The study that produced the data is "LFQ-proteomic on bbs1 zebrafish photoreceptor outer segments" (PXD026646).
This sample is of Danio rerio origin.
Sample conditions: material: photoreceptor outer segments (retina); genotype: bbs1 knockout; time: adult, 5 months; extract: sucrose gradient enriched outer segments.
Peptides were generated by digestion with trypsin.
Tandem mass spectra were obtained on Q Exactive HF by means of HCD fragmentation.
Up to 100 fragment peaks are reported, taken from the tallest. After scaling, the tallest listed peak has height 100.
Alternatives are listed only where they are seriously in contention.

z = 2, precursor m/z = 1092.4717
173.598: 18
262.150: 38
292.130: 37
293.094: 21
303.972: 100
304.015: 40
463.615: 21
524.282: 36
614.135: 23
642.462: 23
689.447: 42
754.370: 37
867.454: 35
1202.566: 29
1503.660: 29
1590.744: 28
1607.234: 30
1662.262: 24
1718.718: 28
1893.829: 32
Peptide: YQSSQSGDEM[Oxidation]TSLTEYVSR
Certainty: 0.90
PTMs: oxidation on M10
Elemental formula: C89H138N24O38S
Monoisotopic mass: 2182.9325 Da
Matched intensity: 36%
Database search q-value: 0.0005
Protein: Heat shock protein HSP 90-beta (hsp90ab1, O57521)
Order not shown by the fragments: Y1-Q2, S3-S6, G7-E9, M10-S12, T14-E15, Y16-V17, S18-R19
Peak assignments:
262.150: y2
754.370: y6
292.130: b2
524.282: y4
867.454: y7
1503.660: y13
1202.566: y10